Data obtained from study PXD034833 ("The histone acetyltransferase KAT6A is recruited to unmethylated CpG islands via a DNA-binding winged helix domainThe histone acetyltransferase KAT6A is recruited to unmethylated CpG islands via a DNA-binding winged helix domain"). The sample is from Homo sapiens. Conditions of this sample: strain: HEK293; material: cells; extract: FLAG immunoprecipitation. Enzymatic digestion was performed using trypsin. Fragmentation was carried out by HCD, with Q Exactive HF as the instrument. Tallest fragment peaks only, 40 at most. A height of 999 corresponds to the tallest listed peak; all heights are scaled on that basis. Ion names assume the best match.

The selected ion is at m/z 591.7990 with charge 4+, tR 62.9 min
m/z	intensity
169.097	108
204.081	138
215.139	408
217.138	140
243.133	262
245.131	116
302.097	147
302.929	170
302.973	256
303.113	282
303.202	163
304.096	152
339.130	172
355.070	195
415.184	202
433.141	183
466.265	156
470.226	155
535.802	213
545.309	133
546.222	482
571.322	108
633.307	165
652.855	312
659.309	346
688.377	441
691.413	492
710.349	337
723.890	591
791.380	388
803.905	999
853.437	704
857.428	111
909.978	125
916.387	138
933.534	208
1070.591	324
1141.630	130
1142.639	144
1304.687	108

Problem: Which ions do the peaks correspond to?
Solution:
| m/z | ion |
|---|---|
| 303.202 | y3 |
| 466.265 | y4 |
| 691.413 | y6 |
| 933.534 | y8 |
| 1070.591 | y9 |
| 535.802 | y9^2 |
| 1141.630 | y10 |
| 571.322 | y10^2 |
| 1304.687 | y11 |
| 652.855 | y11^2 |
| 688.377 | y12^2 |
| 723.890 | y13^2 |
| 803.905 | y14^2 |
| 853.437 | y15^2 |
| 909.978 | y16^2 |
| 243.133 | b2 |
| 415.184 | b4 |
| 546.222 | b5 |
| 659.309 | b6 |
| 215.139 | a2 |
| 217.138 | internal MI-CO |
| 245.131 | internal MI |
| 302.097 | internal EGD |
| 303.113 | internal C(+57.02)AA |
| 304.096 | internal GDM |
| 433.141 | internal EGDM |
| 545.309 | internal PKYGV |
| 1142.639 | y10 iso1 |

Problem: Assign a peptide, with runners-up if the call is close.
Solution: IEGDMIVC(+57.02)AAYAHELPKYGVK
Chance of being right: 99%
Close rivals: nothing close